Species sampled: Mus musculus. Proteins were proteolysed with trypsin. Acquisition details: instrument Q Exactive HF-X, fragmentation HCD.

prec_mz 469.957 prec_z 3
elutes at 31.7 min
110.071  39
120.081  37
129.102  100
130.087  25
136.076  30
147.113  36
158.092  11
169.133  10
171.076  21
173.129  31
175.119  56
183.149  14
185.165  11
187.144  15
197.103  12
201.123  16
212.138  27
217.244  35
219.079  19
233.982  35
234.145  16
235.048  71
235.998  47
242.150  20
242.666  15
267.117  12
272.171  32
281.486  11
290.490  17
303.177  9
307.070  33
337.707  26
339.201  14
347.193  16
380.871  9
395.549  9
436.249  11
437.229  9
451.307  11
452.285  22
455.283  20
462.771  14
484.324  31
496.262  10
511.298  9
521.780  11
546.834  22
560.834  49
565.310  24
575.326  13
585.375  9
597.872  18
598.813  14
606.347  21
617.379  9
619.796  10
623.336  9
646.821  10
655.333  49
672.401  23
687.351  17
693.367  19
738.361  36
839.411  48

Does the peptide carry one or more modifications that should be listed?
No reportable modification.

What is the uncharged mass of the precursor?
1406.849 Da; that is (m/z − 1.00728) times 3.

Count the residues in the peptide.
The peptide has 13 residues.

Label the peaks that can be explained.
175.12 (y1 +R), 484.32 (y4 +PVI), 242.67 (y4(2+)), 585.38 (y5 +T), 672.40 (y6 +S), 597.87 (y11(2+)), 234.15 (b4(2+)), 462.77 (b9(2+)), 511.30 (b10(2+) +P), 560.83 (b11(2+) +V), 617.38 (b12(2+) +I), 158.09 (y1-NH3), 197.10 (b2-NH3), 606.35 (b6-NH3)

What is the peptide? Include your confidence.
GRPRGVISTPVIR (very strong)

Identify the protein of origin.
Constitutive coactivator of PPAR-gamma-like protein 1 (FAM120A, Q6A0A9), residues 981 to 993.